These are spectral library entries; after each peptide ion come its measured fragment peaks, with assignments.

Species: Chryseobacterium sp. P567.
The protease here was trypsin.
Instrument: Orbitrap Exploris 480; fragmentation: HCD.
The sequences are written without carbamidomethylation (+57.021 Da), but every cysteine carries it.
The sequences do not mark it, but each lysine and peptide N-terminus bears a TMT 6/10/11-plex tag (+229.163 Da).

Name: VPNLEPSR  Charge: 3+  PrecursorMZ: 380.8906
110.071 <18>
116.070 <4>
136.076 <4>
158.092 <6> = y1-17
159.091 <5>
175.119 <38> = y1
180.105 <11> = y3(2+)
185.092 <4> = PS internal
202.078 <13>
202.118 <3>
212.103 <10> = PN internal
230.170 <20> = whole tag
245.124 <8> = y2-17
262.151 <12> = y2
262.668 <4>
280.165 <12>
301.244 <18> = a1
304.702 <5>
311.183 <4>
328.236 <4>
329.239 <94> = b1
341.193 <9> = y3-18
342.177 <9> = y3-17
347.195 <3>
359.204 <100> = y3
364.191 <4>
376.276 <8>
387.272 <8>
432.229 <12>
464.270 <4>
470.235 <13> = y4-18
488.246 <10> = y4
489.361 <4>
512.339 <11> = a3
524.331 <3>
539.331 <4>
540.334 <85> = b3
601.329 <5> = y5
625.423 <14> = a4
653.418 <17> = b4
Conf.: 99%

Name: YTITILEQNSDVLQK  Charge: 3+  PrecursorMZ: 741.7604
120.081 <7>
136.076 <23> = immonium Y
202.077 <29>
215.138 <7> = TI internal
226.082 <11>
230.170 <42> = whole tag
240.098 <14>
243.109 <9> = QN internal
243.133 <14> = LE internal
345.704 <9>
376.275 <87> = y1
393.234 <8> = b1
402.246 <10>
427.156 <7>
428.140 <8>
467.793 <7>
487.307 <18> = y2-17
492.264 <10>
494.281 <19> = b2
504.334 <100> = y2
581.313 <15>
607.365 <31> = b3
617.418 <93> = y3
629.382 <25>
678.428 <18>
690.402 <36> = b4-18
708.413 <88> = b4
714.472 <9>
716.486 <24> = y4
791.447 <12>
793.503 <12> = a5
803.486 <28> = b5-18
821.495 <95> = b5
831.512 <21> = y5
890.510 <7>
918.544 <21> = y6
934.580 <57> = b6
1032.587 <18> = y7
1063.623 <39> = b7
1191.683 <8> = b8
Conf.: 99%